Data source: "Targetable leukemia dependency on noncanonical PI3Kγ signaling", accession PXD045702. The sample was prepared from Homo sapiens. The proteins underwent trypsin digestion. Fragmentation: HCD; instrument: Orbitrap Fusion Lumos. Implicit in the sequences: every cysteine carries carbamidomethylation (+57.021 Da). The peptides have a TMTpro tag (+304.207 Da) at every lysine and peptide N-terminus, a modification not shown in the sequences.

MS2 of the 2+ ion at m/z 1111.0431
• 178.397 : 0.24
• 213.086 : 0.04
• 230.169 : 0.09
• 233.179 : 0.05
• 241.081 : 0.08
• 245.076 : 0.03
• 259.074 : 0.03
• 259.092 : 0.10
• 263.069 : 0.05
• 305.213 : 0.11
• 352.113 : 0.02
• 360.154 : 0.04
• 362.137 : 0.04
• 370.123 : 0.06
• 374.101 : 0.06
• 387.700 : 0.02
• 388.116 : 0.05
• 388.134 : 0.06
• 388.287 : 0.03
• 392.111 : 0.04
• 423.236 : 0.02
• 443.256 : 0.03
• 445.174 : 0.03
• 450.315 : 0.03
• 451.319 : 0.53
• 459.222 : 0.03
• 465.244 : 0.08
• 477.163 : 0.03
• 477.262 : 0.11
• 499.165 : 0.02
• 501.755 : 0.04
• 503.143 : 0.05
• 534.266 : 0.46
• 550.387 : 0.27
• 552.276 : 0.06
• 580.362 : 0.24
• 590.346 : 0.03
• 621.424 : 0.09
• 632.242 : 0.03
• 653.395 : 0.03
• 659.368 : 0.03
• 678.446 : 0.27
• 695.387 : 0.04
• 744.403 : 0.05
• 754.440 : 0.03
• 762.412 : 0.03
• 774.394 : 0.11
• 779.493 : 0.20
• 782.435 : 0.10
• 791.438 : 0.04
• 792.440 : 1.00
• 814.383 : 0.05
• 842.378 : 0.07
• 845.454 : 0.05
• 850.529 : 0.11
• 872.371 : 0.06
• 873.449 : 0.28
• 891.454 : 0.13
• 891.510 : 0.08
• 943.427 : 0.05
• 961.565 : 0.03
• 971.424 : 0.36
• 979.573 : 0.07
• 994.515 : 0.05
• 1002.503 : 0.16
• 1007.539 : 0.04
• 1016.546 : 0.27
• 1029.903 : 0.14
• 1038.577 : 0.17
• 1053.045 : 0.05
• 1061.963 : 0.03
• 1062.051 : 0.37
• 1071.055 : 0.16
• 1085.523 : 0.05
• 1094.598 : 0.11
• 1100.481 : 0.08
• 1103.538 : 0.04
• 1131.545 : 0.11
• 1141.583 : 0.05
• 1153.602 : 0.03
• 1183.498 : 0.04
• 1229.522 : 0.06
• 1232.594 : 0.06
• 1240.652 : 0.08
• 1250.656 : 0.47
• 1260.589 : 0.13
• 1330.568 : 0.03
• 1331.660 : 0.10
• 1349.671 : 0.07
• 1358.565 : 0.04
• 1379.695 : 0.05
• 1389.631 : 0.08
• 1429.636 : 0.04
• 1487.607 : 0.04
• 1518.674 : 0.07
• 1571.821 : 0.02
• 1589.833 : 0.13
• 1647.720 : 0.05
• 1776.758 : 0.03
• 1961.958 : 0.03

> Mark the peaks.
451.319 = y1 +K, 580.362 = y2 +E, 695.387 = y3 +D, 792.440 = y4 +P, 891.510 = y5 +V, 1038.577 = y6 +F, 1153.602 = y7 +D, 1250.656 = y8 +P, 1379.695 = y9 +E, 1589.833 = y11 +PL, 465.244 = b1 +C, 632.242 = b2 +S[Phospho], 842.378 = b4 +PL, 971.424 = b5 +E, 1183.498 = b7 +PD, 1330.568 = b8 +F, 1429.636 = b9 +V, 1571.821 = y11-H2O, 534.266 = b2-H3PO4, 744.403 = b4-H3PO4, 873.449 = b5-H3PO4, 1085.523 = b7-H3PO4, 1232.594 = b8-H3PO4, 1331.660 = b9-H3PO4, 814.383 = a4, 943.427 = a5, 1062.051 = precursor-H3PO4++, 213.086 = internal PD, 245.076 = internal DE, 360.154 = internal PDF, 459.222 = internal PDFV, 305.213 = intact tag

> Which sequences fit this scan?
CS[Phospho]PLEPDFVPDEK
Posterior probability: 99%

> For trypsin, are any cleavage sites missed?
No missed sites.

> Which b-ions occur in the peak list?
b1, b2, b4, b5, b7, b8 and b9.

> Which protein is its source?
Protein PRRC2B (PRRC2B, Q5JSZ5), residues 852 to 864.

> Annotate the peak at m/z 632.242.
m/z 632.242 is b2: the first 2 residues (CS), charge 1+.